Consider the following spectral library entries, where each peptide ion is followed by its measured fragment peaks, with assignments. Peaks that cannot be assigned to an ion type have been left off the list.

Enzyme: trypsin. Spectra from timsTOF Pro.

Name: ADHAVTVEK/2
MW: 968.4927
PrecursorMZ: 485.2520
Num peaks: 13
324.131 16 b3
375.225 13 y3
392.217 10 y7^2
395.161 50 b4
458.264 9 y4-18
476.225 21 b5-18
494.242 41 b5
557.321 9 y5-18
575.332 37 y5
577.270 74 b6-18
595.277 42 b6
646.382 100 y6
676.342 18 b7-18
Certainty: fairly confident

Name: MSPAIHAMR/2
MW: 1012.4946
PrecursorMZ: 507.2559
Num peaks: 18
256.131 10 int. SPA
298.124 6 b3-18
306.159 6 y2
314.177 11 y5^2
349.690 4 y6^2
377.200 29 y3
393.226 3 int. AIHA
398.216 23 y7^2
420.200 3 b8^2
441.731 6 y8^2
497.225 13 y4-17
514.253 100 y4
610.318 3 y5-17
627.338 51 y5
698.372 44 y6
778.400 7 y7-17
795.422 62 y7
882.460 10 y8
Certainty: confident

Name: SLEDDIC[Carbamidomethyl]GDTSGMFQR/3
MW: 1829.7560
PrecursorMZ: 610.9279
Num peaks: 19
311.140 9 y5-17^2
333.085 26 int. C[Carbamidomethyl]GD
342.094 18 int. EDD-18
360.106 41 int. EDD
417.200 9 a4
427.181 29 b4-18
433.223 9 y3-17
445.192 24 b4
450.246 53 y3
542.214 31 b5-18
560.219 80 b5
581.283 32 y4
638.306 71 y5
655.295 10 b6-18
673.299 15 b6
725.344 100 y6
826.384 59 y7
941.421 13 y8
998.443 21 y9
Certainty: confident

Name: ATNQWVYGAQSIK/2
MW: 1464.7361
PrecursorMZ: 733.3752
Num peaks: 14
269.123 11 b3-18
344.157 12 int. TNQ
347.227 19 y3
415.189 47 b4
429.188 10 int. NQW
546.323 8 y5
584.245 20 b5-17
603.350 50 y6
638.822 17 y11-17^2
682.331 8 b6-18
766.414 100 y7
865.486 17 y8
1051.558 23 y9
1293.638 9 y11
Certainty: confident

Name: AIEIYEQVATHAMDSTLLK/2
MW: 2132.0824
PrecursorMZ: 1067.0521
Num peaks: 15
314.171 100 b3
373.284 38 y3
427.260 72 b4
561.356 77 y5
643.839 31 y12^2
707.878 41 y13^2
729.349 30 b13^2
772.385 32 y14^2
853.917 38 y15^2
871.901 34 b16-18^2
946.477 55 b8
1015.505 45 y9
1116.560 37 y10
1117.564 48 y10 iso1
1187.612 47 y11
Certainty: confident